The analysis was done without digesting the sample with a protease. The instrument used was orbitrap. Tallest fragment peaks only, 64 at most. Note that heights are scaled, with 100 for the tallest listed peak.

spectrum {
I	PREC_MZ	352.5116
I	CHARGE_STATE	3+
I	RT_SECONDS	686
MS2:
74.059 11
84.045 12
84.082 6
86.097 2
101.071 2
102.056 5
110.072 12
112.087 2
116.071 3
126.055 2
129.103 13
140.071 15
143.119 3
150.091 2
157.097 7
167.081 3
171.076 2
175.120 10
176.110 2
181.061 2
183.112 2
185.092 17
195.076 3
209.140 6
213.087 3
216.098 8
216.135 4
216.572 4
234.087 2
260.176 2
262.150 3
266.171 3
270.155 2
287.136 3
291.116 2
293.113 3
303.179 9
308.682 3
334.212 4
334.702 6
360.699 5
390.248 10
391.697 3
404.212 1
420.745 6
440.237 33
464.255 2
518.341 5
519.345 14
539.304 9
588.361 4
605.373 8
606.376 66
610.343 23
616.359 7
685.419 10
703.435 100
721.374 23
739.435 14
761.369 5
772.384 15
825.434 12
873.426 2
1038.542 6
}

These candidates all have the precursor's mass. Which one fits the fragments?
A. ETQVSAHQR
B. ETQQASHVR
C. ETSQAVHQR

Chosen: C (ETSQAVHQR).

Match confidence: 0.99
Peak annotations:
y1	175.120
y2	303.179
y3	440.237
y4	539.304
y4(2+)	270.155
y5	610.343
y7	825.434
y6-17	721.374
y7-18(2+)	404.212
b2-18	213.087
a1	102.056
int(SQA)	287.136
immonium E-18	84.045
immonium Q	101.071
immonium H	110.072
immonium R-17	112.087